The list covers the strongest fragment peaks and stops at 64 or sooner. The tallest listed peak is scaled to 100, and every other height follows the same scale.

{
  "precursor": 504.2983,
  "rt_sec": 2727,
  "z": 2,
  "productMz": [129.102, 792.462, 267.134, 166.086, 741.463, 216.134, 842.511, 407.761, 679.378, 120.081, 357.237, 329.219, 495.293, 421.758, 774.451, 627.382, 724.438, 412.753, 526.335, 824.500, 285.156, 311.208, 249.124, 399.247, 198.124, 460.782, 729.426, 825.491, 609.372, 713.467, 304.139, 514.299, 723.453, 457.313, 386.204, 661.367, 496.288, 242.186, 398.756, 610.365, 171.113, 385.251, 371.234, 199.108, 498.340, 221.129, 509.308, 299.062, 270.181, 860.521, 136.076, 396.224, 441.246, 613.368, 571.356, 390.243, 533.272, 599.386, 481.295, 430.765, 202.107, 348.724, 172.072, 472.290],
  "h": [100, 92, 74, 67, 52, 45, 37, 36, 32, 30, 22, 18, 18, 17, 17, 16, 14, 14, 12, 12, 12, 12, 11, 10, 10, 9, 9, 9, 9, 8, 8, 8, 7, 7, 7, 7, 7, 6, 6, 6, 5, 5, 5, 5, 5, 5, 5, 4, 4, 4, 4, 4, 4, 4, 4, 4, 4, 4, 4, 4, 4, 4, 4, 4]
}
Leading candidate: SKLKNGLTF
Estimated probability: 99%
PTMs: none | Formula: C46H78N12O13 | Monoisotopic mass: 1006.5811 Da | Matched intensity: 68% | Backbone bonds with an ion: 7 of 8 | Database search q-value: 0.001 | Protein: Rho guanine nucleotide exchange factor 18 (ARHGEF18, Q6ZSZ5) | Position in protein: 667-675 | Observed mass: 1006.582 Da | Order taken from the database: G6-L7
Fragment matches:
| m/z | ion |
|---|---|
| 120.08 | immonium F |
| 166.09 | y1+ |
| 171.11 | internal GL |
| 172.07 | internal NG |
| 198.12 | b2-H2O+ |
| 199.11 | b2-NH3+ |
| 216.13 | b2+ |
| 242.19 | internal KL |
| 249.12 | y2-H2O+ |
| 267.13 | y2+ |
| 285.16 | internal NGL |
| 311.21 | b3-H2O+ |
| 329.22 | b3+ |
| 371.23 | b7++ |
| 386.20 | internal NGLT |
| 412.75 | b8-H2O++ |
| 421.76 | b8++ |
| 457.31 | b4+ |
| 460.78 | y8++ |
| 495.29 | precursor-H2O++ |
| 533.27 | y5-H2O+ |
| 571.36 | b5+ |
| 610.37 | b6-H2O+ |
| 661.37 | y6-H2O+ |
| 679.38 | y6+ |
| 713.47 | a7+ |
| 723.45 | b7-H2O+ |
| 724.44 | b7-NH3+ |
| 741.46 | b7+ |
| 774.45 | y7-H2O+ |
| 792.46 | y7+ |
| 824.50 | b8-H2O+ |
| 825.49 | b8-NH3+ |
| 842.51 | b8+ |

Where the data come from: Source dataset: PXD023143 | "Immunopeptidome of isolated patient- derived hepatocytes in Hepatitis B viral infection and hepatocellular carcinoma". Species: Homo sapiens. Experimental condition: extract: HLA-I bound peptides (immunoprecipitation). No protease was added before measurement. Spectra from Orbitrap Fusion Lumos, fragmentation method HCD.